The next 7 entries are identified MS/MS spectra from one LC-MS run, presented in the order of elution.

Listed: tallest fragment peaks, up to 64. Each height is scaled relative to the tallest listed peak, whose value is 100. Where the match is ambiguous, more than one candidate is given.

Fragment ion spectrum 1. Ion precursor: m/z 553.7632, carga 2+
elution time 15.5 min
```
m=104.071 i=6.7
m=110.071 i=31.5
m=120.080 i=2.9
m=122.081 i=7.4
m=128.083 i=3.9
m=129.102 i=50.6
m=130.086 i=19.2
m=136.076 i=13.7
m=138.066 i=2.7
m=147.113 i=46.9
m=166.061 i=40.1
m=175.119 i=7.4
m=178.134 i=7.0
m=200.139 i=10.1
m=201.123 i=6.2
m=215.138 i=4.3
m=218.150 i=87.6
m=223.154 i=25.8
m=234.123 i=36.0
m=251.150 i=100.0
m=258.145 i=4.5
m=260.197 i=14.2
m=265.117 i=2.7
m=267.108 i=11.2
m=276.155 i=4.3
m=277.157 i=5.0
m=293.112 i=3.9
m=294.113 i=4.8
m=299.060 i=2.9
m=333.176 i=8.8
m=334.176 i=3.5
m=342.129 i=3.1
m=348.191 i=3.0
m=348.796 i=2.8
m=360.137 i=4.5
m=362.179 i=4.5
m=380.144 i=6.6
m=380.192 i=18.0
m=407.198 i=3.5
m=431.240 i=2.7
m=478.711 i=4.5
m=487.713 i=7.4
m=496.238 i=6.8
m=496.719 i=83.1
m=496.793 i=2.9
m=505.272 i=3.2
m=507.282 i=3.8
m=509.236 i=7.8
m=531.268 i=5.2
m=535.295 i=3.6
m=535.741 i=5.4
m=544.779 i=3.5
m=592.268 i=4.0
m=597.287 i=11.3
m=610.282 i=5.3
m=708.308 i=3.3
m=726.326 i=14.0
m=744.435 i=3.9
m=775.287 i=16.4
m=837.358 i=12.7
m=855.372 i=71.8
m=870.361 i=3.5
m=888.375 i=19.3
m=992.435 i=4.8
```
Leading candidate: LHEETYDAK as its M+1 isotope
Estimated confidence: 99%
Intensity explained: 75%
Fragment matches:
110.07	H immonium
129.10	y1-18
130.09	y1-17
136.08	Y immonium
147.11	y1
200.14	y2-18
201.12	y2-17
218.15	y2
223.15	a2
251.15	b2
265.12	int(TY)
267.11	int(HE)
333.18	y3
342.13	int(EET-18)
360.14	int(EET)
362.18	b3-18
380.14	int(TYD)
380.19	b3
487.71	y8-18^2+
496.24	y4
496.72	y8^2+
509.24	b4
592.27	b5-18
597.29	y5
610.28	b5
726.33	y6
837.36	y7-18
855.37	y7
870.36	b7-18
888.38	b7
992.44	y8

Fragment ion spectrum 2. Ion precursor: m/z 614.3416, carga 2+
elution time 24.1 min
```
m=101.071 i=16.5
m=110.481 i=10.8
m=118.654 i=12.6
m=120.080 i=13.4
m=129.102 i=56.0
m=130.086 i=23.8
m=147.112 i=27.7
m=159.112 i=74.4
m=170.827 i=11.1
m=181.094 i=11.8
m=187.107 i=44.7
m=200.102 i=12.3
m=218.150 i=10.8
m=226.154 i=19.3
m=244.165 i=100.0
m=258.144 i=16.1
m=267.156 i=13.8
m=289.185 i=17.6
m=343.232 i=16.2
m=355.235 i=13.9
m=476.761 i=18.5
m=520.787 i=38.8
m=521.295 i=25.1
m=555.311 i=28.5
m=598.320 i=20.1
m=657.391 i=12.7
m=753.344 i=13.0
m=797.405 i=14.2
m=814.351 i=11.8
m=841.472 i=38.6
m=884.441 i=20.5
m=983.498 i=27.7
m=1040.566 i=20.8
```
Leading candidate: SVAQSAKPDVPK as its M+1 isotope
Estimated confidence: 99%
Intensity explained: 70%; From protein: C2 NT-type domain-containing protein (AXG93_2884s1090, A0A176WNA3); Organism: Marchantia polymorpha
Fragment matches:
101.07	Q immonium
129.10	y1-18
130.09	y1-17
147.11	y1
159.11	a2
187.11	b2
200.10	int(AQ)
226.15	y2-18
244.17	y2
258.14	b3
343.23	y3
476.76	y9-17^2+
520.79	y10^2+
555.31	y5
841.47	y8
884.44	b9
1040.57	y10

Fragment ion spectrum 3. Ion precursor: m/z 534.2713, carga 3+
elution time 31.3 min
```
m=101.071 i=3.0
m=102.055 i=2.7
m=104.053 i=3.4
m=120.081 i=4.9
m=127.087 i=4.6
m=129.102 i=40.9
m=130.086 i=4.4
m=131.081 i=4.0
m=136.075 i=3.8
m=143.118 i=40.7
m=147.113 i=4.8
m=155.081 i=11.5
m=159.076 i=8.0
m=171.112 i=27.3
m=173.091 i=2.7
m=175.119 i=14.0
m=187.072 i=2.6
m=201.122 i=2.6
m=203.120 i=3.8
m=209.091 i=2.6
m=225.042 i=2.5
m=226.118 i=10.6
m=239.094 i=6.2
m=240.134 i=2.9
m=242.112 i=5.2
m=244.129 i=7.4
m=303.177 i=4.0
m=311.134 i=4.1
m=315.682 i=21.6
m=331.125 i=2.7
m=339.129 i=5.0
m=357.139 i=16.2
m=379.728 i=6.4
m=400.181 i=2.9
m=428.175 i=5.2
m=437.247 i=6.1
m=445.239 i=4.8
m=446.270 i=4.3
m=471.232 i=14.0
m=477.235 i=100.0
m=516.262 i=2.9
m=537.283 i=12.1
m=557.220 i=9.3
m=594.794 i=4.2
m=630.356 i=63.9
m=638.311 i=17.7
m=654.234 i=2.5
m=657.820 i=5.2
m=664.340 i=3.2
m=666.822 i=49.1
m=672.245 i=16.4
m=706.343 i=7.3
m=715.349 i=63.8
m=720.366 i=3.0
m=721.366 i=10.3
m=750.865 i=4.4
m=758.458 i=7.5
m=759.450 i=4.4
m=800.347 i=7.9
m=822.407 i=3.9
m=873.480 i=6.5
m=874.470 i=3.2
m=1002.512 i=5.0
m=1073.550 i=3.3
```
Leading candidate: VAPGSDAEDKPSSALR as its M+1 isotope
Estimated confidence: 99%
Intensity explained: 76%; From protein: non-specific serine/threonine protein kinase (AXG93_684s1440, A0A176W792); Organism: Marchantia polymorpha
Fragment matches:
102.06	E immonium
127.09	int(PG-28)
131.08	int(SA-28)
143.12	a2
155.08	int(PG)
159.08	int(SA)
171.11	b2
175.12	y1
187.07	int(DA)
226.12	int(APG)
242.11	int(PGS)
244.13	int(DK)
315.68	y6^2+
331.13	int(GSDA)
357.14	int(PGSD)
379.73	y7^2+
428.18	int(PGSDA)
437.25	y8^2+
446.27	y4
477.24	y14^3+
537.28	y10^2+
557.22	int(PGSDAE)
594.79	y11^2+
630.36	y6
638.31	y12^2+
657.82	y13-18^2+
666.82	y13^2+
706.34	y14-18^2+
715.35	y14^2+
750.87	y15^2+
758.46	y7
873.48	y8
1002.51	y9
1073.55	y10

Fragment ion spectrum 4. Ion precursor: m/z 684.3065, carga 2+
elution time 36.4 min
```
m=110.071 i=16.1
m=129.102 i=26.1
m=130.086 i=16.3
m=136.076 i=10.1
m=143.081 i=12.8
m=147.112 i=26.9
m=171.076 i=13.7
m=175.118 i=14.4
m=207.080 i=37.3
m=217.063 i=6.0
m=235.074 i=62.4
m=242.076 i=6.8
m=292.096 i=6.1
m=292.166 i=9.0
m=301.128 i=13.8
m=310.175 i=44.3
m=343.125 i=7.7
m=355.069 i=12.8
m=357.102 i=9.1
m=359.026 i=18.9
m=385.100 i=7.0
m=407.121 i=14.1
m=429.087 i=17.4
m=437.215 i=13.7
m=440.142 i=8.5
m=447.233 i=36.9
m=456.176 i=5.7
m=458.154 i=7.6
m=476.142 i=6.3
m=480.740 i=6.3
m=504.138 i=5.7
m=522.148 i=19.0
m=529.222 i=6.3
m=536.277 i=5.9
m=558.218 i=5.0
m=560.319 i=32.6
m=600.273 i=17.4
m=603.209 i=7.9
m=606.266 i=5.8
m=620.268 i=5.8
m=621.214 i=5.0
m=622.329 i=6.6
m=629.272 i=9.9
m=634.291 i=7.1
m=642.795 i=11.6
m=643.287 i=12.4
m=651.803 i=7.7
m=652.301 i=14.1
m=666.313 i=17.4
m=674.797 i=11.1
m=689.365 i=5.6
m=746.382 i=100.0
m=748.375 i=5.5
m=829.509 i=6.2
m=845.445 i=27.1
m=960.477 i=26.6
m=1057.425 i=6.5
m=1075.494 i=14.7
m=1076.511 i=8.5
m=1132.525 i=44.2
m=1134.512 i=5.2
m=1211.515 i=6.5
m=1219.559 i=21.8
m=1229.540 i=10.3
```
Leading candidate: M[Oxidation]SGDDVGELHYK as its M+1 isotope
Estimated confidence: 90%
Intensity explained: 73%; From protein: Proteasome subunit beta (AXG93_4542s1530, A0A176W2G2); Organism: Marchantia polymorpha
Fragment matches:
110.07	H immonium
129.10	y1-18
130.09	y1-17
136.08	Y immonium
147.11	y1
171.08	b2-64
207.08	a2
217.06	b2-18
235.07	b2
292.10	b3
292.17	y2-18
301.13	int(HY)
310.18	y2
343.13	b4-64
407.12	b4
437.22	int(GELH)
447.23	y3
458.15	b5-64
480.74	y8^2+
504.14	b5-18
522.15	b5
560.32	y4
603.21	b6-18
621.21	b6
651.80	p-64^2+
652.30	p-64^2+ 13C
674.80	p-18^2+
689.37	y5
746.38	y6
845.45	y7
960.48	y8
1057.43	b10
1075.49	y9
1132.53	y10
1219.56	y11

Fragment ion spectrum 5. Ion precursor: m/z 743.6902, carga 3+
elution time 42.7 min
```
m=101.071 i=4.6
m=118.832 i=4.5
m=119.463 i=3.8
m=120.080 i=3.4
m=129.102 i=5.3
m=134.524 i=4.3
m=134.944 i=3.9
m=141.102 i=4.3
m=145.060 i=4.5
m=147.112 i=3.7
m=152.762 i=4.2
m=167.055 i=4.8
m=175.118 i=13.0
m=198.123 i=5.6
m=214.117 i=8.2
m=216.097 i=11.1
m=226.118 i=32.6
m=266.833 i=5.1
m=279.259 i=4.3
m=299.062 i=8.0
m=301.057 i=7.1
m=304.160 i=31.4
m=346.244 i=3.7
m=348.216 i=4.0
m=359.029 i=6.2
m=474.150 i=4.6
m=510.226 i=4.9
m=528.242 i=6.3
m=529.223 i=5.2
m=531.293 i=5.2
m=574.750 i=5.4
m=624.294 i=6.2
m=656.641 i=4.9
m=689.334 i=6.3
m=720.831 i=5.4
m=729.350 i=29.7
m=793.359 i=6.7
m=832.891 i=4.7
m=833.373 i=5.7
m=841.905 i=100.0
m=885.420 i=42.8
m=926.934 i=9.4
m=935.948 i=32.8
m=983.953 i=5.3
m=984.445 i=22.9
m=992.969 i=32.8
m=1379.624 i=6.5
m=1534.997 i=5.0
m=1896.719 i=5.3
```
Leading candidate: GSVNTSPQPVLNTNDERDER as its M+1 isotope
Estimated confidence: 90%
Intensity explained: 73%; From protein: tRNA pseudouridine(55) synthase (AXG93_2396s1510, A0A176VD04); Organism: Marchantia polymorpha
Fragment matches:
101.07	Q immonium
145.06	b2
175.12	y1
214.12	int(VN)
216.10	int(NT)
226.12	b3-18
304.16	y2
528.24	b6-18
529.22	b6-17
574.75	y9^2+
720.83	y12-17^2+
729.35	y12^2+
841.91	y14^2+
885.42	y15^2+
926.93	y16-18^2+
935.95	y16^2+
983.95	y17-18^2+
984.45	y17-17^2+
992.97	y17^2+

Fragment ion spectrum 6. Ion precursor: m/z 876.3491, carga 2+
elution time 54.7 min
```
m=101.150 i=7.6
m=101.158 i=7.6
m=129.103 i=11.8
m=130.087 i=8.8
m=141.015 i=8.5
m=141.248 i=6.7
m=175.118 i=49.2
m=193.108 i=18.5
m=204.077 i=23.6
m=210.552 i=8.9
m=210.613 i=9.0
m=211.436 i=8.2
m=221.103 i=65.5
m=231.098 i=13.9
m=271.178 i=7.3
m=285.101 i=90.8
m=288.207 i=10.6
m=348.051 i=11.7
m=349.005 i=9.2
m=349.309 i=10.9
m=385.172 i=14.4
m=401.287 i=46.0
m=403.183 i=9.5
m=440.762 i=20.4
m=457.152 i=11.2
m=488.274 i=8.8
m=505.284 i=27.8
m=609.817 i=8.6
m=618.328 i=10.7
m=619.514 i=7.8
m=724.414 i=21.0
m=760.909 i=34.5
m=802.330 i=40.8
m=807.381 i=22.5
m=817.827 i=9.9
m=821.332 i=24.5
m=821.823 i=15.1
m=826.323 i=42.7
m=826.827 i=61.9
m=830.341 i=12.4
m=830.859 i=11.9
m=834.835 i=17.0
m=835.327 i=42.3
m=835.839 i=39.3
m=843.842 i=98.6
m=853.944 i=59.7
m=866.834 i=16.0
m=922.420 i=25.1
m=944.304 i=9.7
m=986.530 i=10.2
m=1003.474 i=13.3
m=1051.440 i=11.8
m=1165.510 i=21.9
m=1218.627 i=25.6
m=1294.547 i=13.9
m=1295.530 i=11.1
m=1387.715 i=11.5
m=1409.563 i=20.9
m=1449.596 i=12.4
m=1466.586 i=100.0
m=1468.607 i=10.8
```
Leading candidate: M[Oxidation]HGDENEDC[Carbamidomethyl]MDLLR as its M+1 isotope
Estimated confidence: 99%
Intensity explained: 47%
Fragment matches:
175.12	y1
221.10	b2-64
271.18	y2-17
285.10	b2
288.21	y2
401.29	y3
457.15	b4
802.33	y13^2+
807.38	y6
843.84	p-64^2+
866.83	p-18^2+
922.42	y7
944.30	b8
1051.44	y8
1165.51	y9
1294.55	y10
1409.56	y11
1466.59	y12

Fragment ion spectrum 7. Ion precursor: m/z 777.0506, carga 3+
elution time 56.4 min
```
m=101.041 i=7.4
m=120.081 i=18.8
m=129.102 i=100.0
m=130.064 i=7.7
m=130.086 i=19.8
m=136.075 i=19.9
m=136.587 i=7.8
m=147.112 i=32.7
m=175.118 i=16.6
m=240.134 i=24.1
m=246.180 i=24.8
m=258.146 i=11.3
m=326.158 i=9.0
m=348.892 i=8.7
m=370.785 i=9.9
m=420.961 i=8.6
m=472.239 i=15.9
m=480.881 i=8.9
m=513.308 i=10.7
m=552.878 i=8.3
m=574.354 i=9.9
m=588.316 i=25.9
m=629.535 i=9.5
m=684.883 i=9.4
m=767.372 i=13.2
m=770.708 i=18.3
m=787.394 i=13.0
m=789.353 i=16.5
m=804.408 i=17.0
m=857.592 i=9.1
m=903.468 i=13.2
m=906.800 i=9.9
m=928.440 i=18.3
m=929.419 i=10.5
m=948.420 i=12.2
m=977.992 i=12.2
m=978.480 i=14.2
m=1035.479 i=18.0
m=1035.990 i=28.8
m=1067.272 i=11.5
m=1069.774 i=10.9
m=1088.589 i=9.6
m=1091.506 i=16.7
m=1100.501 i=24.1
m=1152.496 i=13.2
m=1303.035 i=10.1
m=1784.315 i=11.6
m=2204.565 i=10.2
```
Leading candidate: KEDVSTETFDSGKVDDSQIVK as its M+2 isotope
Estimated confidence: 99%
Intensity explained: 58%
Fragment matches:
120.08	F immonium
129.10	y1-18
130.09	y1-17
147.11	y1
240.13	b2-18
246.18	y2
258.15	b2
472.24	b4
574.35	y5
588.32	y11^2+
770.71	p-17^3+
787.39	y7-17
789.35	b7
804.41	y7
903.47	y8
928.44	y17^2+
977.99	y18^2+
1035.48	y19^2+
1088.59	y10
1091.51	y20-17^2+
1152.50	b10

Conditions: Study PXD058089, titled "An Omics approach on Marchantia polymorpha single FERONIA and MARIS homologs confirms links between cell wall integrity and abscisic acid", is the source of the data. Species: Marchantia polymorpha. Conditions of this sample: run type: fraction series; material: thallus with rhizoids; pooled conditions: Tak-1, Tak-2, Mpfer-1, Mpmri-1; extract: strong cation exchange fractionation; fraction: SCX fraction 6. Digestion of the proteins employed trypsin. Acquisition details: instrument Q Exactive Plus, fragmentation HCD.